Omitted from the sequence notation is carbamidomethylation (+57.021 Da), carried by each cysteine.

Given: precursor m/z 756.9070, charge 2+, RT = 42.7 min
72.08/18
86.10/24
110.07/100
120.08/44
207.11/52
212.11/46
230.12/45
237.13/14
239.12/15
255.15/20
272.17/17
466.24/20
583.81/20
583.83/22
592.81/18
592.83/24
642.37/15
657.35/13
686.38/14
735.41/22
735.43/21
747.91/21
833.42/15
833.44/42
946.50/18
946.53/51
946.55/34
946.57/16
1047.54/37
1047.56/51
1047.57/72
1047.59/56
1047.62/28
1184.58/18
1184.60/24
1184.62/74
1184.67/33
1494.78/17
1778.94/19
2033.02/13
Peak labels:
  272.17 y_2 +PR
  686.38 y_6
  833.44 y_7 +F
  946.53 y_8 +L
  1047.57 y_9 +T
  1184.62 y_10 +H
  592.83 y_10++
  642.37 y_11++ +V
  230.12 b_2 +[Carbamyl]-SV
  466.24 b_4 +VH
  255.15 y_2-NH3
  583.81 y_10-H2O++
  212.11 b_2-H2O
  747.91 precursor-H2O++
  237.13 int. VH
  72.08 immonium V
  86.10 immonium L/I
  110.07 immonium H
  120.08 immonium F
Interpretation: [Carbamyl]-SVVHTLFTEIAPR
Match probability: 0.80
Alternative assignments: none in contention

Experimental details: Biological source: Streptomyces globisporus. The peptides result from digestion with trypsin. The instrument in this experiment was TripleTOF 5600.